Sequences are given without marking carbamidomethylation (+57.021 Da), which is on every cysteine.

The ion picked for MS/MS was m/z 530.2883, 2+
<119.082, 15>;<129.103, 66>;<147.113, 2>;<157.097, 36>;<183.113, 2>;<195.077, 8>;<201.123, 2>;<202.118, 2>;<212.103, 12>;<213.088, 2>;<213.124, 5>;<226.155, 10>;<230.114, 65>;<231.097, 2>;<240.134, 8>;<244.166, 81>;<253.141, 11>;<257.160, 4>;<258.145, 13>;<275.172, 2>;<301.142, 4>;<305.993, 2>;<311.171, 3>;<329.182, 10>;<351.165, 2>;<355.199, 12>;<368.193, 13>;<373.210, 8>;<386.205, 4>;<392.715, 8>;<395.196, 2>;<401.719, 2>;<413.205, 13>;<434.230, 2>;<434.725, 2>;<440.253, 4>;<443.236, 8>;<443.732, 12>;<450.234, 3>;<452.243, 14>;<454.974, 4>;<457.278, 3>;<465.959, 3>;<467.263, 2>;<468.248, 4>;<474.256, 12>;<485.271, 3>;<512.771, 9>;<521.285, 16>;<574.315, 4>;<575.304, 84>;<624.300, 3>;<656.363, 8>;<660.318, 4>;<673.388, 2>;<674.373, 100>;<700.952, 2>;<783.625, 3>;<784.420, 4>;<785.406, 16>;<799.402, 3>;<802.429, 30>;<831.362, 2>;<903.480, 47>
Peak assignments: 147.113 [y1], 244.166 [y2], 373.210 [y3], 474.256 [y4], 575.304 [y5], 674.373 [y6], 802.429 [y7], 401.719 [y7++], 903.480 [y8], 452.243 [y8++], 157.097 [b2], 258.145 [b3], 386.205 [b4], 485.271 [b5], 226.155 [y2-H2O], 355.199 [y3-H2O], 656.363 [y6-H2O], 784.420 [y7-H2O], 785.406 [y7-NH3], 392.715 [y7-H2O++], 443.236 [y8-H2O++], 443.732 [y8-NH3++], 240.134 [b3-H2O], 368.193 [b4-H2O], 467.263 [b5-H2O], 468.248 [b5-NH3], 129.103 [a2], 457.278 [a5], 521.285 [precursor-H2O++], 183.113 [internal VT-H2O], 201.123 [internal VT], 202.118 [internal TQ-CO], 212.103 [internal TQ-H2O], 213.088 [internal TQ(deam)-H2O], 230.114 [internal TQ], 231.097 [internal TQ(deam)], 311.171 [internal VTQ-H2O], 329.182 [internal VTQ]
Shortlist:
1) GVTQVTTQ(deam)PK	confident, 99%
Molecular formula: C45H78N12O17
Calculated mass: 1058.5608 Da
Precursor error: +1.2 ppm
Protein: mRNA-capping enzyme (RNGTT, O60942)
Protein's organism: Homo sapiens
Observed mass: 1058.562 Da
Order not fixed by the main ion series: G1-V2

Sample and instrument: The sample is from Homo sapiens. Protease used: trypsin. These are HCD spectra.